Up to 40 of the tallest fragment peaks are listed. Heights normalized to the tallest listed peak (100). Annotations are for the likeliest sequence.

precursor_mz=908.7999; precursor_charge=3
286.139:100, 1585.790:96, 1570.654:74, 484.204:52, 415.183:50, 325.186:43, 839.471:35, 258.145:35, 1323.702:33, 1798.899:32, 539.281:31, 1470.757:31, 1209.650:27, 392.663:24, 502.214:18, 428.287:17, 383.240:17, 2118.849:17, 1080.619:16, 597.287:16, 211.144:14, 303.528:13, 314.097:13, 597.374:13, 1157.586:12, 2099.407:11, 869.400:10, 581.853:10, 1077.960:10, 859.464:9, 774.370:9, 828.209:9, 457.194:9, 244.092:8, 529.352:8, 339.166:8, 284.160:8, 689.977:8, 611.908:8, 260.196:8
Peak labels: y3 +HVK at 383.24, y5 +TL at 597.37, y7 +NQ at 839.47, y9 +LQ at 1080.62, y10 +E at 1209.65, y11 +N at 1323.70, y12 +F at 1470.76, y13 +D at 1585.79, y15 +NV at 1798.90, b2 +[+57.0215]-LD at 286.14, b3 +E at 415.18, b4 +S at 502.21, b4-H2O at 484.20, b5-H2O at 597.29, a2 at 258.15, internal-PI at 211.14, internal-NE at 244.09, internal-PIN at 325.19, internal-PINVD at 539.28
Peptide call: [+57.0215]-LDESLTPINVDFNELQNQTLHVK - moderate
Precursor neutral mass: 2723.378 Da

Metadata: Biological source: Schistosoma mansoni. Sample conditions: material: esophageal fragment; time: adult, 45 days after mouse infection. The protease here was trypsin.